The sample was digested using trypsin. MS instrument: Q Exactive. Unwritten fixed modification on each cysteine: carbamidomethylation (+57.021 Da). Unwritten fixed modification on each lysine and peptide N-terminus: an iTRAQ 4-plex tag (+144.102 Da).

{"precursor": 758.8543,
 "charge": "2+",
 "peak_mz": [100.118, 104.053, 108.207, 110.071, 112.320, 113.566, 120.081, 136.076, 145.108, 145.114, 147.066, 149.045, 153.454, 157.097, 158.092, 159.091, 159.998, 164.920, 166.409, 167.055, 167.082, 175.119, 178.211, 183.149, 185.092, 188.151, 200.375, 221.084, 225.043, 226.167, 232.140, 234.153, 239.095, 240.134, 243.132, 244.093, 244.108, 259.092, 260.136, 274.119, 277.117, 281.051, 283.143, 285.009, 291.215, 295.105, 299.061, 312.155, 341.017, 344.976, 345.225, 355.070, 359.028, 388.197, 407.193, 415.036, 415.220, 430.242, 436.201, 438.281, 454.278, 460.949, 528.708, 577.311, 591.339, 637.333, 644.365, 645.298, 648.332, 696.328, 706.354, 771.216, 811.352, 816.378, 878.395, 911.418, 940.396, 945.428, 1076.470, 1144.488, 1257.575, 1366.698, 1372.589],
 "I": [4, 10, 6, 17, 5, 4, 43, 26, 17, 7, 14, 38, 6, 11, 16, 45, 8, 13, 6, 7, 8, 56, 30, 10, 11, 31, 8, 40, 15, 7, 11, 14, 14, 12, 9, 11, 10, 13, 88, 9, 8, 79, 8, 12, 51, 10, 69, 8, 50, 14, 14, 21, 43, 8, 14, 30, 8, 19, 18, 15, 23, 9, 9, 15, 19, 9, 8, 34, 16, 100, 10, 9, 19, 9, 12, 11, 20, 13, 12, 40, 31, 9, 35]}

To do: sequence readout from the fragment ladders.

Precursor (2+) at m/z 758.8543: neutral mass 1515.694 Da.

We read the y series from the C-terminus, starting from water plus a proton (19.018):
y1 175.119: +156.101 = R
y(n) 696.328: +521.209 = residues left unassigned
y(n) 811.352: +115.024 = D
y(n) 940.396: +129.044 = E
y(n) 1144.488: +204.092 = a gap (could be F + G, in either order)
y(n) 1257.575: +113.087 = L/I
Remaining mass between the last y ion and MH+: 259.13 = D with the terminal +144.10

b series, reading in from the N-terminus, initial value a proton (1.007):
b1 260.136: +259.129 = D with the terminal +144.10
b3 430.242: +170.106 = a gap (could be A + V, or G + L/I, in either order)
b4 577.311: +147.069 = F
b5 706.354: +129.043 = E
b7 878.395: +172.041 = a gap (could be D + G, in either order)

Across the two ladders, b 430.242 to the complement of y 1144.488: 57.02 = G
Across the two ladders, b 878.395 to the complement of y 696.328: 57.01 = G
Across the two ladders, b 878.395 to the complement of y 175.119: 464.19 = residues left unassigned

These steps get as far as DLGFEDG[464.19]R, leaving the gaps open. I and L are not distinguished.

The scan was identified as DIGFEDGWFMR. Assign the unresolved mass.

WFM weighs 464.188, for the gap of 464.19.
Its calculated mass is 1515.694 Da, and the precursor gives 1515.694.

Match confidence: confident
Fragment assignments:
696.328	y5+
260.136	b1+
175.119	y1+
159.091	immonium W
120.081	immonium F
1144.488	y9+
1257.575	y10+
940.396	y7+
811.352	y6+
430.242	b3+
436.201	y3-NH3+
145.108	cleaved tag
158.092	y1-NH3+
577.311	b4+
345.225	a2+
878.395	b7+
232.140	a1+
104.053	immonium M
706.354	b5+